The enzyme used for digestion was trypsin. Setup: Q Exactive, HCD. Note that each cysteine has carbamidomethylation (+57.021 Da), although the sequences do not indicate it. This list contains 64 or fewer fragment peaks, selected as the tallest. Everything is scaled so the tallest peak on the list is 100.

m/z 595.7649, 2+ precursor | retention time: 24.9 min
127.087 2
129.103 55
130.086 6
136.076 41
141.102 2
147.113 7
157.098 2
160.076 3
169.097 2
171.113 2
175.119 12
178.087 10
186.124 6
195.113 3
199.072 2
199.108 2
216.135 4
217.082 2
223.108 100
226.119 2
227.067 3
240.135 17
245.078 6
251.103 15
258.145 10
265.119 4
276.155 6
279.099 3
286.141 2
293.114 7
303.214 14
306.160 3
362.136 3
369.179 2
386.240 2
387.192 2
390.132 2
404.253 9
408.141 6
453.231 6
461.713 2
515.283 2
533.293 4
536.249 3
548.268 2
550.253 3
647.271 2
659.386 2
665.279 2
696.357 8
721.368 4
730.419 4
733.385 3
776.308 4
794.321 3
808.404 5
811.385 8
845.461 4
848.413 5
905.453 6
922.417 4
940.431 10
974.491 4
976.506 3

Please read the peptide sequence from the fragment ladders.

The precursor sits at m/z 595.7649 with charge 2+, so the neutral mass is 1189.515 Da.

y ladder as read from the C-terminus, with water plus a proton (19.018) as the base:
y1 147.113: +128.095 = K
y2 276.155: +129.042 = E
y3 404.253: +128.098 = K
y4 533.293: +129.040 = E
y5 696.357: +163.064 = Y
y6 811.385: +115.028 = D
y7 940.431: +129.046 = E
From the final y ion to the whole peptide (MH+): 250.09 = tentatively S + Y, order unknown

So far the sequence reads [gap 250.09]EDYEKEK, with masses in place of the unread parts.

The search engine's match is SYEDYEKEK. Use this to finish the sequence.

The gap of 250.09 is SY, calculated 250.095.
Peptide mass: 1189.514 Da (calculated).

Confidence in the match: high
Assigned peaks: y(1)-H2O 129.103, y(1)-NH3 130.086, imm(Y) 136.076, y(1) 147.113, internal-ED-CO 217.082, a(2) 223.108, internal-ED-H2O 227.067, internal-ED 245.078, b(2) 251.103, y(2)-H2O 258.145, internal-YE-CO 265.119, y(2) 276.155, internal-DY 279.099, internal-YE 293.114, b(3)-H2O 362.136, y(3)-H2O 386.240, internal-YED-H2O 390.132, y(3) 404.253, internal-YED 408.141, y(7)-H2O(2+) 461.713, y(4)-H2O 515.283, y(4) 533.293, internal-YEKE 550.253, y(5) 696.357, y(6) 811.385, y(7)-H2O 922.417, y(7) 940.431